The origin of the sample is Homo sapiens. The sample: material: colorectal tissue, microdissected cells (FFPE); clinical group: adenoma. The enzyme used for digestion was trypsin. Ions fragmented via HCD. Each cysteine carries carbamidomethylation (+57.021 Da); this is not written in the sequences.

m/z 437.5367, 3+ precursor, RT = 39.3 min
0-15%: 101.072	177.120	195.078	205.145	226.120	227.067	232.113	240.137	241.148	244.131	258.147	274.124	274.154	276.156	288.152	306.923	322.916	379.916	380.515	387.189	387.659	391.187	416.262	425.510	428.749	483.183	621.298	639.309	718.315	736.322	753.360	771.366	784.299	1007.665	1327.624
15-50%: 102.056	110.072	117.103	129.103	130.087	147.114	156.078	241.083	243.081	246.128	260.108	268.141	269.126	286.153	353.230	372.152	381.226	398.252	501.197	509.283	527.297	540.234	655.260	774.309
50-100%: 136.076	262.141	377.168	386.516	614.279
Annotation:
- 262.141: y2
- 136.076: Y immonium
- 377.168: y3
- 147.114: y1
- 129.103: y1-H2O
- 102.056: a1
- 268.141: b2-H2O
- 540.234: y4
- 381.226: b3-H2O
- 130.087: y1-NH3
- 398.252: internal RIQ
- 509.283: b4-H2O
- 286.153: b2
- 527.297: b4
- 655.260: y5
- 269.126: b2-NH3
- 784.299: y6
- 101.072: Q immonium
- 771.366: b6
- 753.360: b6-H2O
- 244.131: y2-H2O
- 639.309: b5-NH3
Interpretation: ERIQEDYN[Deamidated]DK (almost certain)
Molecular formula: C54H83N15O23 | Monoisotopic mass: 1309.5786 Da | Share of listed intensity explained: 55% | Cleavages seen: 7 of 9 | Protein match: Gamma-tubulin complex component 2 (TUBGCP2, Q9BSJ2) | Taxon: Homo sapiens | Stretches of unproven order: E1-R2, I3-Q4